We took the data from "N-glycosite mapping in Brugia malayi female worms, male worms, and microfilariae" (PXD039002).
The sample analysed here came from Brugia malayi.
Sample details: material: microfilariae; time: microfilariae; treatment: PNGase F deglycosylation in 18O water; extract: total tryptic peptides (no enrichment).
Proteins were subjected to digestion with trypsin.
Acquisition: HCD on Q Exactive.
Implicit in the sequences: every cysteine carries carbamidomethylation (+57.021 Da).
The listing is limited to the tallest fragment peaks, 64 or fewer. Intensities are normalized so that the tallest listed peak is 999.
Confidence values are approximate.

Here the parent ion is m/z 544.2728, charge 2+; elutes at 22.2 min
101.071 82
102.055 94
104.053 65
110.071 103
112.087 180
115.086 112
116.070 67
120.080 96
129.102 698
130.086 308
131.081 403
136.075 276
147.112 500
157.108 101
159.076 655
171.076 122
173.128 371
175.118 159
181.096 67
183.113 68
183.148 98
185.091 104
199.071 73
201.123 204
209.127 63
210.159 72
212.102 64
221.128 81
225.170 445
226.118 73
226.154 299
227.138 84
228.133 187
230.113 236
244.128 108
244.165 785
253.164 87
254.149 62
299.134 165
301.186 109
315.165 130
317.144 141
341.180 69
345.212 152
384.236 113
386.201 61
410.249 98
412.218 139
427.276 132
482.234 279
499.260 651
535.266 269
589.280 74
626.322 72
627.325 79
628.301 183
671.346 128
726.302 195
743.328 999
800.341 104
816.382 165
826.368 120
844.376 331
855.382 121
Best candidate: RINDEDTPK - 99%
Calculated mass: 1086.5306 Da; Precursor error: +0.5 ppm; Share of listed intensity explained: 54%; Bonds covered: 6 of 8; From protein: Small ubiquitin-related modifier (bma-smo-1, A0A1P6BLT8)
Labelled peaks:
102.055  imm(E)
112.087  imm(R-NH3)
129.102  y1-H2O
130.086  y1-NH3
147.112  y1
226.154  y2-H2O
227.138  y2-NH3
228.133  int(IN)
244.165  y2
253.164  b2-NH3
345.212  y3
384.236  b3
482.234  b4-NH3
499.260  b4
535.266  prec-H2O++
589.280  y5
628.301  b5
726.302  b6-NH3
743.328  b6
800.341  y7-H2O
816.382  a7
826.368  b7-H2O
844.376  b7